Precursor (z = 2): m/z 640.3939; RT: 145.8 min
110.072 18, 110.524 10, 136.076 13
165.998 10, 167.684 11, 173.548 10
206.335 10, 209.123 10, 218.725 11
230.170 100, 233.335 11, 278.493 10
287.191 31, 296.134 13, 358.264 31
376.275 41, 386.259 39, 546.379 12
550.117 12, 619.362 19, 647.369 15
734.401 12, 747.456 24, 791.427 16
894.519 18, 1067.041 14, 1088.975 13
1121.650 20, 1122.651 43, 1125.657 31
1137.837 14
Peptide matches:
  (+229.16)-GVFNSGLK(+229.16) (99%)
Error: +2.4 ppm; Share of listed intensity explained: 53%; Backbone bonds with an ion: 7 of 7; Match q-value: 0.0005; Species: Oryctolagus cuniculus; Residues whose order the peaks leave open: none
Ion assignments:
110.072 18 (?), 110.524 10 (?), 136.076 13 (?)
165.998 10 (?), 167.684 11 (?), 173.548 10 (?)
206.335 10 (?), 209.123 10 (?), 218.725 11 (?)
230.170 100 (whole tag), 233.335 11 (?), 278.493 10 (?)
287.191 31 (b1), 296.134 13 (?), 358.264 31 (a2)
376.275 41 (y1), 386.259 39 (b2), 546.379 12 (y3)
550.117 12 (?), 619.362 19 (?), 647.369 15 (b4)
734.401 12 (b5), 747.456 24 (y5), 791.427 16 (b6)
894.519 18 (y6), 1067.041 14 (?), 1088.975 13 (?)
1121.650 20 (?), 1122.651 43 (?), 1125.657 31 (?)
1137.837 14 (?)

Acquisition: Organism: Oryctolagus cuniculus. Experimental condition: strain: New Zealand White; material: left ventricular myocardium; tmt channels: daunorubicin-treated and saline control, 3 animals each. Cleavage enzyme: trypsin. Instrument used: Q Exactive. Fragmentation used: HCD.